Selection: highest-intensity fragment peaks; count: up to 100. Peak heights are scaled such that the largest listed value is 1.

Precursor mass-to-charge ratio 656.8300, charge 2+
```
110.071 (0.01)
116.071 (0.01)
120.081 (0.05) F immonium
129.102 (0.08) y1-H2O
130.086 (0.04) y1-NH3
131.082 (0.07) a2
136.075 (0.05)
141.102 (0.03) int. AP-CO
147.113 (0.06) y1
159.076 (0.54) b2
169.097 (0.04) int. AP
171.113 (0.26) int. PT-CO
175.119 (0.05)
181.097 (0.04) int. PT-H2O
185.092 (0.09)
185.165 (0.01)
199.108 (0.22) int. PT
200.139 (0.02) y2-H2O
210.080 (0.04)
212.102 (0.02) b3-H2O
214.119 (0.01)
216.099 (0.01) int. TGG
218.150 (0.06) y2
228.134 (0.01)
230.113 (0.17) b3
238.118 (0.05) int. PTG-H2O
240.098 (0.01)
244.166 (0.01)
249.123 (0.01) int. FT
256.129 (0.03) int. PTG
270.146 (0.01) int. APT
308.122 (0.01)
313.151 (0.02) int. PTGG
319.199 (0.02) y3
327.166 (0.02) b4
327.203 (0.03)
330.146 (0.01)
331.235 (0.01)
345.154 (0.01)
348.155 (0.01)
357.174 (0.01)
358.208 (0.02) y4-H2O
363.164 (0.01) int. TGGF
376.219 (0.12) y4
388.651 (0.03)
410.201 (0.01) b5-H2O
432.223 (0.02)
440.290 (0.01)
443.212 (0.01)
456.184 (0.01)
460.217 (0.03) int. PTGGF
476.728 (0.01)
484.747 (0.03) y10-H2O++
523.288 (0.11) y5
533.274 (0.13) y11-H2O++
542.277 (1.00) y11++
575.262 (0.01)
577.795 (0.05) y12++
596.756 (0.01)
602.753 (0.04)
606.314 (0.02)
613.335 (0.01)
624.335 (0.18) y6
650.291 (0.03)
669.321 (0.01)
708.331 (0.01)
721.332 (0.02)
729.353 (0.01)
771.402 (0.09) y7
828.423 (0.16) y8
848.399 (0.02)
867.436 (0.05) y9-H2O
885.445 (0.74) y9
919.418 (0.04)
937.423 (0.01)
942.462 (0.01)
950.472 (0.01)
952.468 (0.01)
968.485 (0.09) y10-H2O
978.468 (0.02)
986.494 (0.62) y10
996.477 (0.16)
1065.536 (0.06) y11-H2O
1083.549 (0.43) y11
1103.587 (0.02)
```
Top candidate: TGAPTGGFTFGTAK
Est. probability: 99%
PTMs: none | Protein: Nuclear pore glycoprotein p62 (NUP62, P37198) | Position in protein: 9-22 | Order taken from the database: T1-G2

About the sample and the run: The sample originates from Homo sapiens. Fragmented using HCD.